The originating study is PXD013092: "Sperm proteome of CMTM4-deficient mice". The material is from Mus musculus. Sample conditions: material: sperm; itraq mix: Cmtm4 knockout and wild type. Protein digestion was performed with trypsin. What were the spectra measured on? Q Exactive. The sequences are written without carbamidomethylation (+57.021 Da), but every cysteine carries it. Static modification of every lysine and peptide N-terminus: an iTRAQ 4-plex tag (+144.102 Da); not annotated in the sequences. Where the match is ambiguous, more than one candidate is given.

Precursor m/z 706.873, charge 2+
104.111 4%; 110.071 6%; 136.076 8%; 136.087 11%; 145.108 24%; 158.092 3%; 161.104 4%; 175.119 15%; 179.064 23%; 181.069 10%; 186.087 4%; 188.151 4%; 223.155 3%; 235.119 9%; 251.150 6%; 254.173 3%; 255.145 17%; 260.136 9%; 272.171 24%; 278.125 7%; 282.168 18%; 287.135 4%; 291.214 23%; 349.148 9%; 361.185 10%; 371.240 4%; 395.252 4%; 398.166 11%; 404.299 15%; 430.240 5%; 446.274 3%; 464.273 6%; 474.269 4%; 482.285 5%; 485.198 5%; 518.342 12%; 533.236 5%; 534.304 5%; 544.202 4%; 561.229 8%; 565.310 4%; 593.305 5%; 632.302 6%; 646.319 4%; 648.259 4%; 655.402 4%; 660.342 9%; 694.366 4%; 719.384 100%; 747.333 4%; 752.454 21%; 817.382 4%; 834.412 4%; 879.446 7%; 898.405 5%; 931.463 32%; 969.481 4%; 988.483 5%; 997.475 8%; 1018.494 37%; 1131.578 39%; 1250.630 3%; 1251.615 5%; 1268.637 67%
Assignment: HLSPDGQYVPR
Estimated probability: 99%
Molecular formula: C60[13C]3H97N18[15N]O18 | Theoretical neutral mass: 1411.7330 Da | Explained intensity: 54% | Backbone bonds with an ion: 9 of 10 | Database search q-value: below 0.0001 | From protein: Anterior gradient protein 2 homolog (Agr2, O88312) | Position in protein: 117-127 | Protein's organism: Mus musculus | Precursor neutral mass: 1411.731 Da
Peak annotations: {"110.071": "immonium H", "136.076": "immonium Y", "145.108": "whole tag", "158.092": "y1-17", "175.119": "y1", "186.087": "int GQ", "254.173": "a1", "255.145": "y2-17", "272.171": "y2", "282.168": "b1", "349.148": "int GQY", "371.240": "y3", "395.252": "b2", "398.166": "int PDGQ", "464.273": "b3-18", "482.285": "b3", "534.304": "y4", "561.229": "int PDGQY", "694.366": "b5", "719.384": "y6", "817.382": "y7-17", "834.412": "y7", "879.446": "b7", "931.463": "y8", "1018.494": "y9", "1131.578": "y10"}